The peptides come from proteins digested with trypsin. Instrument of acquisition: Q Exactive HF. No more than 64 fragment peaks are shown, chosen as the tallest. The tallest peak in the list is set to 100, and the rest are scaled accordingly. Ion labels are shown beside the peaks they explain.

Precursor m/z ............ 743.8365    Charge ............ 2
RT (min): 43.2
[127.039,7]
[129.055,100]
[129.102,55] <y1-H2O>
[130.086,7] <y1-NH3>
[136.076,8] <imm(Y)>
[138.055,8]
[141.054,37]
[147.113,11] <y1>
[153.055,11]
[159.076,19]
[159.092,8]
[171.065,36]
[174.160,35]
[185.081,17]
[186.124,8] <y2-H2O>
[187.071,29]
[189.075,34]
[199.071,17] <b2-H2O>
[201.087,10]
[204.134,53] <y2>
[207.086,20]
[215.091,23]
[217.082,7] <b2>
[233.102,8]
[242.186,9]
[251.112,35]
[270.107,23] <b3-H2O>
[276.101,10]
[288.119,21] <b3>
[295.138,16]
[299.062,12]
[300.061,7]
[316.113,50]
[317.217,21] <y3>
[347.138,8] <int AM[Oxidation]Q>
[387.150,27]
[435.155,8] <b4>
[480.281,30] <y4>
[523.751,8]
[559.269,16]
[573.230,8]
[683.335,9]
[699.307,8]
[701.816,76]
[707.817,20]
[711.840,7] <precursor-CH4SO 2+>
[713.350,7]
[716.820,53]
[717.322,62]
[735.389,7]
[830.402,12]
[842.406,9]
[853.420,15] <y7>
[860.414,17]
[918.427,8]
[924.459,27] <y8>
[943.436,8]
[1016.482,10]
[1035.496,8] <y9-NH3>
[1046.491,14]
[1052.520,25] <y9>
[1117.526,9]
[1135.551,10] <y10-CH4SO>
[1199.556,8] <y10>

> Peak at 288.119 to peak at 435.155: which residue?
Between the peaks lies a gap of 147.036, matching methionine (M) with oxidation, for which the residue mass is 147.035.

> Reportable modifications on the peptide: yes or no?
Yep: oxidation on M4 and carbamidomethylation on C7.

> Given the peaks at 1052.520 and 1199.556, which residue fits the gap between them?
The gap equals 147.036 and corresponds to methionine (M) with oxidation, which has a residue mass of 147.035.

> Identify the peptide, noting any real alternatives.
DTAM[Oxidation]QAC[Carbamidomethyl]NVYIGK
Confidence in the match: 99%

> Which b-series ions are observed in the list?
b2, b3 and b4.

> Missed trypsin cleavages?
None.

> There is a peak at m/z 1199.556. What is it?
What appears at m/z 1199.556 is y10, namely the last 10 residues (MQACNVYIGK), charge 1+.